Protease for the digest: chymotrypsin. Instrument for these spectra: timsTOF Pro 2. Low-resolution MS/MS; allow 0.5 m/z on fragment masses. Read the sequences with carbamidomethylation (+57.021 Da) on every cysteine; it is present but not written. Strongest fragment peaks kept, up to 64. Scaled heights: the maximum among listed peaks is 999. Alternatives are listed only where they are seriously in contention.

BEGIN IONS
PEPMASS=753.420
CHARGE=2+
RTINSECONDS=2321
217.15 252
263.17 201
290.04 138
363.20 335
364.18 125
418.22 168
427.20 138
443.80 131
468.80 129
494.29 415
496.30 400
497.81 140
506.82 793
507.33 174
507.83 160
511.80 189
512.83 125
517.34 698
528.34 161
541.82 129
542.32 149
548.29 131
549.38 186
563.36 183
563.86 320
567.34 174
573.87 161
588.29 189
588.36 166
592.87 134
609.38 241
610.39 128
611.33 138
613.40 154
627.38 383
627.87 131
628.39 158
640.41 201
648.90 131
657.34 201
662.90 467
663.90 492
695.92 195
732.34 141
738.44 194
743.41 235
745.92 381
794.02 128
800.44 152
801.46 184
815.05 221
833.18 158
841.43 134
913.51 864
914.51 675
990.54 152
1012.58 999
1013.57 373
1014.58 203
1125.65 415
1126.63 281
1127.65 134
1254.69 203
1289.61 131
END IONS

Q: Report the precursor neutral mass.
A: Take the m/z, subtract 1.00728, multiply what remains by 2, and you get 1504.825 Da.

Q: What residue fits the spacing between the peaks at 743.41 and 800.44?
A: The spacing comes out at 57.03. That corresponds to glycine (G), residue mass 57.02.

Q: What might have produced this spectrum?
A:
* KALGFPEGLVIQAY 99%

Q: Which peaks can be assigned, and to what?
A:
363.20 y3-H2O
494.29 y4
506.82 b10^2
517.34 b5
563.36 b11^2
627.38 b12^2
662.90 b13^2
743.41 b7
800.44 b8
913.51 b9
1012.58 b10
1013.57 b10 13C
1125.65 b11
1126.63 b11 13C

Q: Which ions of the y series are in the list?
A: y4.

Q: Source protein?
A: UV excision repair protein RAD23 homolog B (RAD23B, P54727), residues 374 to 387.